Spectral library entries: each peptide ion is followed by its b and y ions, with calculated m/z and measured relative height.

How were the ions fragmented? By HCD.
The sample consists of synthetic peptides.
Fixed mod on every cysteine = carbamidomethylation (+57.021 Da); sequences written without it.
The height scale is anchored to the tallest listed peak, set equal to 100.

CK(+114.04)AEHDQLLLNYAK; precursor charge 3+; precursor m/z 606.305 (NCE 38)
147.11 100 y(1)
218.15 83 y(2)
381.21 56 y(3)
403.18 12 b(2)
428.17 33 b(6)++
492.20 63 b(7)++
495.26 69 y(4)
548.75 60 b(8)++
605.29 44 b(9)++
607.83 11 y(10)++
608.34 92 y(5)
721.42 65 y(6)
740.31 13 b(5)
834.51 29 y(7)
855.34 31 b(6)
962.57 14 y(8)
983.40 18 b(7)
1077.59 22 y(9)
1096.48 19 b(8)

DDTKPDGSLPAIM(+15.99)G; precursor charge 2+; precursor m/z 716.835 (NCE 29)
223.07 100 y(2)
231.06 4 b(2)
332.11 3 b(3)
336.16 30 y(3)
407.20 3 y(4)
460.20 2 b(4)
465.21 2 b(9)++
504.25 76 y(5)
513.74 10 b(10)++
549.26 13 b(11)++
557.26 2 b(5)
605.80 4 b(12)++
617.33 3 y(6)
672.28 4 b(6)
679.32 3 b(13)++
729.30 2 b(7)
816.34 6 b(8)
929.42 42 b(9)
973.47 5 y(10)
1026.47 1 b(10)
1097.51 42 b(11)
1210.59 26 b(12)

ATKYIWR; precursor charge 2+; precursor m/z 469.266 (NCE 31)
173.09 8 b(2)
175.12 11 y(1)
301.19 2 b(3)
361.20 12 y(2)
383.22 27 y(5)++
433.75 13 y(6)++
464.25 7 b(4)
474.28 32 y(3)
637.35 100 y(4)
765.44 33 y(5)
866.49 3 y(6)

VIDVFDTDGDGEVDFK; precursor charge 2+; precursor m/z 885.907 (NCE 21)
147.11 9 y(1)
213.16 30 b(2)
294.18 17 y(2)
328.19 78 b(3)
409.21 22 y(3)
427.26 49 b(4)
508.28 17 y(4)
574.32 22 b(5)
637.32 13 y(5)
672.78 7 y(12)++
689.35 19 b(6)
694.34 13 y(6)
722.32 5 y(13)++
790.40 11 b(7)
836.37 7 y(15)++
866.39 24 y(8)
905.43 9 b(8)
981.42 26 y(9)
1082.46 39 y(10)
1197.49 67 y(11)
1263.54 5 b(12)
1344.56 100 y(12)
1362.61 9 b(13)
1443.63 20 y(13)
1477.63 6 b(14)
1558.65 49 y(14)
1624.70 5 b(15)

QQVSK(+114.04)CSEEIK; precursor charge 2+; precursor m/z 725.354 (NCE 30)
147.11 43 y(1)
257.12 39 b(2)
260.20 37 y(2)
356.19 12 b(3)
389.24 13 y(3)
443.22 3 b(4)
504.24 10 y(7)++
518.28 11 y(4)
547.76 44 y(8)++
595.76 2 b(9)++
597.30 22 y(9)++
605.31 30 y(5)
661.32 2 y(10)++
685.36 3 b(5)
765.34 78 y(6)
1007.48 31 y(7)
1094.51 100 y(8)
1193.58 62 y(9)

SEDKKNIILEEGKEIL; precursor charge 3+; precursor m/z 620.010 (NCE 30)
132.10 67 y(1)
217.08 76 b(2)
245.19 23 y(2)
332.11 19 b(3)
351.67 7 b(6)++
374.23 5 y(3)
408.22 57 b(7)++
460.20 6 b(4)
464.76 85 b(8)++
465.76 10 y(8)++
502.32 11 y(4)
521.30 30 b(9)++
522.30 7 y(9)++
559.34 47 y(5)
585.82 12 b(10)++
588.30 22 b(5)
650.34 20 b(11)++
678.85 8 b(12)++
688.39 53 y(6)
702.34 25 b(6)
742.90 27 b(13)++
763.96 5 y(13)++
807.42 100 b(14)++
815.43 72 b(7)
817.43 76 y(7)
821.47 16 y(14)++
863.96 50 b(15)++
928.51 52 b(8)
930.51 98 y(8)
1041.59 9 b(9)
1043.60 12 y(9)
1170.64 3 b(10)